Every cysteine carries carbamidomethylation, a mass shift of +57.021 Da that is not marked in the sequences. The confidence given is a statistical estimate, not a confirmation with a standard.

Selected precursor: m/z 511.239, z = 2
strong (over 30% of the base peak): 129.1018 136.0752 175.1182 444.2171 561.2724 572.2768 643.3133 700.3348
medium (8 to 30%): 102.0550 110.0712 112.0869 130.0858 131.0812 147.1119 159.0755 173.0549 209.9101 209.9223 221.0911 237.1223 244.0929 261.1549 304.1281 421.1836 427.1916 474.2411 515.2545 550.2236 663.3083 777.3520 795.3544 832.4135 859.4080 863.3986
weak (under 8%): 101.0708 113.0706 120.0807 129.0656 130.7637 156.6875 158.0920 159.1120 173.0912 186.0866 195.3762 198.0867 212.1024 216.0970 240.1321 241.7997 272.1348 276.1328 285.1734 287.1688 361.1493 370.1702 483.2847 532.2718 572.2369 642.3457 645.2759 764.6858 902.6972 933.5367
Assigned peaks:
175.1182  y1+ +R
444.2171  y4+ +GPD
515.2545  y5+ +A
572.2768  y6+ +G
643.3133  y7+ +A
700.3348  y8+ +G
863.3986  y9+ +Y
159.0755  b2+ +GT
158.0920  y1-NH3+
272.1348  y2-H2O+
370.1702  y3-NH3+
427.1916  y4-NH3+
304.1281  b3-H2O+
361.1493  b4-H2O+
131.0812  a2+
101.0708  GA-CO internal
129.0656  GA internal
186.0866  GAG internal
221.0911  YG internal
112.0869  immonium R-NH3
136.0752  immonium Y
First choice: GTYGAGAGPDR
How sure: 0.99
Other possibilities: n/a
Calculated monoisotopic mass: 1020.4625 Da
Bonds covered: 7 of 10
Neutral mass: 1020.463 Da

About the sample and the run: Derived from Actinia fragacea. Proteolytic enzyme: trypsin. Spectrometer: Q Exactive HF.